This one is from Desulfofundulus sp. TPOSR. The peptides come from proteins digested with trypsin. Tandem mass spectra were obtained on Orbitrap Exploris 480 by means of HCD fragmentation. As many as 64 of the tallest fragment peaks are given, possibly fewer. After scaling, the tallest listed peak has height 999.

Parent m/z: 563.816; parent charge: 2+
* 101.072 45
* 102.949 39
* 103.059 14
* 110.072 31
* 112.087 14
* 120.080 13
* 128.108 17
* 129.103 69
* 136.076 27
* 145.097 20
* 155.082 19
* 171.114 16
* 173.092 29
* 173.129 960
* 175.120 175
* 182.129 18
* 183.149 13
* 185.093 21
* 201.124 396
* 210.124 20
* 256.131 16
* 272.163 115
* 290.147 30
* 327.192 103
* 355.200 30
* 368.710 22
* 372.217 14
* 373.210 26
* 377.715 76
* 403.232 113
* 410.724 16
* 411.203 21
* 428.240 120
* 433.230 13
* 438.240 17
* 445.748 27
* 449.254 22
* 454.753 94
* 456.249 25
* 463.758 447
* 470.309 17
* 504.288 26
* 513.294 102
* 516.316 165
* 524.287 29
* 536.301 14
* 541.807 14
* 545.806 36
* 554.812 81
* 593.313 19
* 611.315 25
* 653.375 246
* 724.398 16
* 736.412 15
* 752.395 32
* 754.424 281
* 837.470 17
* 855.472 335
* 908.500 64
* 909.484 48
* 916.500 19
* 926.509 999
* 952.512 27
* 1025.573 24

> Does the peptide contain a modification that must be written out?
None.

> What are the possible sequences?
TVATTHLLDR [99%]

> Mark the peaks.
y1 (175.12), y2 (290.15), y3 (403.23), y4 (516.32), y5 (653.38), y5(2+) (327.19), y6 (754.42), y6(2+) (377.72), y7 (855.47), y7(2+) (428.24), y8 (926.51), y8(2+) (463.76), y9 (1025.57), y9(2+) (513.29), b2 (201.12), b3 (272.16), b4 (373.21), b6 (611.32), b7 (724.40), b9 (952.51), y6-18 (736.41), y6-18(2+) (368.71), y8-18 (908.50), y8-17 (909.48), y8-18(2+) (454.75), y9-18(2+) (504.29), b4-18 (355.20), b5-18 (456.25), a2 (173.13), precursor-18(2+) (554.81), AT-28 internal (145.10), AT-18 internal (155.08), VA internal (171.11), AT internal (173.09), ATTH internal (411.20), immonium H (110.07), immonium R-17 (112.09)